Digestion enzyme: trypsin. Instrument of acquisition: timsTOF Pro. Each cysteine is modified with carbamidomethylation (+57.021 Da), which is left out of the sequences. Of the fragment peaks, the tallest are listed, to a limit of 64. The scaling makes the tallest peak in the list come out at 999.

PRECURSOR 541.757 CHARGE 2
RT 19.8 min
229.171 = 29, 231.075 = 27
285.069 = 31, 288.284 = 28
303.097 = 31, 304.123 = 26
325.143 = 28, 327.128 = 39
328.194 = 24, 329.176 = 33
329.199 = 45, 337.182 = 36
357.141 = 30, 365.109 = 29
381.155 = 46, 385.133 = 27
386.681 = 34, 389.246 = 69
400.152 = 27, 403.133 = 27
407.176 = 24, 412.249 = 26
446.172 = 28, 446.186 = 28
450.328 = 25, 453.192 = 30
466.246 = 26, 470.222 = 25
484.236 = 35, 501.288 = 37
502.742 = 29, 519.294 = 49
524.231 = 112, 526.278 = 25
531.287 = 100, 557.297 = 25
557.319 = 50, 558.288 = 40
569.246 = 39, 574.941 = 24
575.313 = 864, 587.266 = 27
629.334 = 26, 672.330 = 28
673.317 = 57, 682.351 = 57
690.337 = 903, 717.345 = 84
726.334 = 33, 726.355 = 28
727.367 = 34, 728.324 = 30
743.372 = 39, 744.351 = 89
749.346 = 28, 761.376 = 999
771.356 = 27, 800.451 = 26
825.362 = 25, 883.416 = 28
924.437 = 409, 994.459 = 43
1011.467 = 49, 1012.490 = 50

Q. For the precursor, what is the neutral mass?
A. That works out to 1081.499 Da: (m/z − 1.00728) × 2.

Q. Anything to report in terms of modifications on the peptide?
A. No modification to report.

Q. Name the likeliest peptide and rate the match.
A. {"ASYADGETLR": "99%"}

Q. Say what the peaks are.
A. y7 at 761.376; y6 at 690.337; y5 at 575.313; y8 at 924.437; y7-NH3 at 744.351; y3 at 389.246; y6-NH3 at 673.317; y9 at 1011.467; y5-NH3 at 558.288; y7-H2O at 743.372; y6-H2O at 672.330; b3-H2O at 304.123; y5-H2O at 557.297

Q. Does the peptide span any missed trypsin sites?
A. None present.

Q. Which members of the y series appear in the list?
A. y3, y5, y6, y7, y8 and y9.

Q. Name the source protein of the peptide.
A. Complement factor H like 1 (cfhl1, A0A9Q9ZNC4, Cyprinus carpio), residues 41 to 50.